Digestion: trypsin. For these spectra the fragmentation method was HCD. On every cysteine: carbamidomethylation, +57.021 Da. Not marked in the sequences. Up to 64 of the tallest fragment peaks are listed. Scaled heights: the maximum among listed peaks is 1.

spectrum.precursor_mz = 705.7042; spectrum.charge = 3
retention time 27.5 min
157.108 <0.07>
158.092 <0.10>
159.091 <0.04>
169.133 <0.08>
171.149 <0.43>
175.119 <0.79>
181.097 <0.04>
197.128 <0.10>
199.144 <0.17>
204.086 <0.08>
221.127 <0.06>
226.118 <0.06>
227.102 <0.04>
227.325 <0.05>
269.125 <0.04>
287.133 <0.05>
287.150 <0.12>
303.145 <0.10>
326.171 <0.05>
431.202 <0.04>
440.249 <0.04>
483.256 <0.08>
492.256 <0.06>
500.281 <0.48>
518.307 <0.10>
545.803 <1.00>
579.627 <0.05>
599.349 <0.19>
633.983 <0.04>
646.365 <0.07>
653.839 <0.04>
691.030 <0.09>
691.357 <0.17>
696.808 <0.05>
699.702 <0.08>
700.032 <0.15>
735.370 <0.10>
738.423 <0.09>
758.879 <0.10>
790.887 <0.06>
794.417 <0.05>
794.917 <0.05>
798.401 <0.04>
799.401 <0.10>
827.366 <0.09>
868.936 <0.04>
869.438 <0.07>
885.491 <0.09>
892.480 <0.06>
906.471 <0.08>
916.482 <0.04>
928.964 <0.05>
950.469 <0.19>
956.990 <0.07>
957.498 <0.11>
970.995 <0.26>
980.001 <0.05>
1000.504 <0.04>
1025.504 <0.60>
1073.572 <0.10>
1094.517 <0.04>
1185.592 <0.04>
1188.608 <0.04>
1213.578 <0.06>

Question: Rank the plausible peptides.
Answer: VVYRQYTDSTFRVPVER
Estimated probability: 99%

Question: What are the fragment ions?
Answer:
y1: 175.12
y4: 500.28
y5: 599.35
y9++: 545.80
y11++: 653.84
y12++: 735.37
y13++: 799.40
b2: 199.14
b4: 518.31
b5: 646.37
b8: 1025.50
b10: 1213.58
b12++: 758.88
b15++: 906.47
b16++: 971.00
y1-H2O: 157.11
y1-NH3: 158.09
y2-NH3: 287.13
y4-NH3: 483.26
y6-NH3: 738.42
y7-NH3: 885.49
y9-NH3: 1073.57
y10-NH3: 1188.61
y13-NH3++: 790.89
y14-NH3++: 868.94
y15-NH3++: 950.47
b9-H2O: 1094.52
a2: 171.15
a10: 1185.59
precursor-H2O+++: 699.70
precursor-NH3+++: 700.03
internal-VP-CO: 169.13
internal-VP: 197.13
internal-PVE: 326.17
internal-STFR: 492.26
y14-NH3++ M+1: 869.44

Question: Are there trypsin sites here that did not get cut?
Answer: Yes; the enzyme missed 2, after R4 and R12.

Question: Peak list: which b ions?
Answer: b2, b4, b5, b8, b10, b12, b15 and b16.

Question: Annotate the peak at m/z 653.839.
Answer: m/z 653.839, ion y11++, the last 11 residues (TDSTFRVPVER), charge 2+.